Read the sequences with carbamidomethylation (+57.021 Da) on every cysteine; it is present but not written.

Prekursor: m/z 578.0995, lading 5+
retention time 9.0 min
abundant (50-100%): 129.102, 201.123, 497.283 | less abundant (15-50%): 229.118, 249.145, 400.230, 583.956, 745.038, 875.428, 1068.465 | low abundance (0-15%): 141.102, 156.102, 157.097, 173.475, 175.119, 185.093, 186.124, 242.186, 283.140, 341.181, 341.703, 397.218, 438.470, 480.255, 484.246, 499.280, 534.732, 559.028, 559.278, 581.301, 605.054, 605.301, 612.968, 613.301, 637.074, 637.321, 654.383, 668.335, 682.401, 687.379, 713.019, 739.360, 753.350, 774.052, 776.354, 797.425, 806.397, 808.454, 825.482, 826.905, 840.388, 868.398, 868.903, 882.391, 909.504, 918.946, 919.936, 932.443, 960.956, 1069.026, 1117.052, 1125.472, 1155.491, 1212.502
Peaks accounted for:
mz,ion
175.12,y1 +R
400.23,y3 +PQ
497.28,y4 +P
249.15,y4^2+
682.40,y6 +GK
341.70,y6^2+
797.43,y7 +D
826.91,y15^2+
875.43,y16^2+ +P
583.96,y16^3+
918.95,y17^2+ +S
612.97,y17^3+
1117.05,y20^2+ +PGK(gg)
745.04,y20^3+
774.05,y21^3+ +S
806.40,y22^3+ +P
229.12,b2 +DI
654.38,b6
808.45,b8 +PG
480.26,y4-17
739.36,y13-17^2+
201.12,a2
157.10,int. PS-28
185.09,int. PS
186.12,int. GK
242.19,int. LK
397.22,int. PGK(gg)
581.30,int. PSPGK(gg)
668.34,int. PSPGK(gg)S
613.30,y17^3+ isotope
Peptide: DILKPSPGK(gg)SPGTRPEDEADGKPPQR (98%)
Modified residues: a diglycine remnant of ubiquitin on K9 | Elemental formula: C122H200N38O43 | Calculated monoisotopic mass: 2885.4631 Da | Precursor error: -0.7 ppm | Matched intensity: 63% | Bonds covered: 13 of 25 | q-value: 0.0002 | Source protein: Sodium- and chloride-dependent taurine transporter (Slc6a6, O35316) | Taxon: Mus musculus | Order taken from the database: D1-I2, L3-K4, P7-G8, G12-A19, G21-K22, P24-Q25

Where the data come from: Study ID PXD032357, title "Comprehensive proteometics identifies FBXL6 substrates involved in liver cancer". Sample origin: Mus musculus. Recorded for this sample: material: liver tissue; health: hepatocellular carcinoma. Protein digestion was performed with trypsin. Fragment spectra were generated by HCD and measured on Orbitrap Fusion.